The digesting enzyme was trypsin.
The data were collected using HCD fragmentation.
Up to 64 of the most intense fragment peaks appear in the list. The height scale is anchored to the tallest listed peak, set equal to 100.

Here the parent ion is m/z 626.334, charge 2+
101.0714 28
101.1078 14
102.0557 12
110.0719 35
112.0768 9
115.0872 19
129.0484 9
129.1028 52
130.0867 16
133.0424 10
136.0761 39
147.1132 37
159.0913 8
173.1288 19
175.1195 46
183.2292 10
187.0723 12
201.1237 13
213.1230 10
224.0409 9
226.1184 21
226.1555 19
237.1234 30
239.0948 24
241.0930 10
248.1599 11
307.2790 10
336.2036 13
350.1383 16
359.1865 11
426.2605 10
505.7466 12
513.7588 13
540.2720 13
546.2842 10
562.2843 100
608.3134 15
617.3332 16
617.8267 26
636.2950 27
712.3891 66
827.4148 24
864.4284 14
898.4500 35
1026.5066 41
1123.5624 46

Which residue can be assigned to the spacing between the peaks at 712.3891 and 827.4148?
Gap 115.0257: aspartate (D), residue mass 115.0269.

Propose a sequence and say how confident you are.
KPQADHWLTR, very strong, 99%

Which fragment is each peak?
immonium Q 101.0714 | a1 101.1078 | immonium H 110.0719 | immonium W 159.0913 | y1 175.1195 | internal AD 187.0723 | internal PQ 226.1184 | b2 226.1555 | b3-H2O 336.2036 | y8++ 513.7588 | b5 540.2720 | y9++ 562.2843 | parent-H2O++ 617.3332 | parent-NH3++ 617.8267 | y5 712.3891 | y6 827.4148 | y7 898.4500 | y8 1026.5066 | y9 1123.5624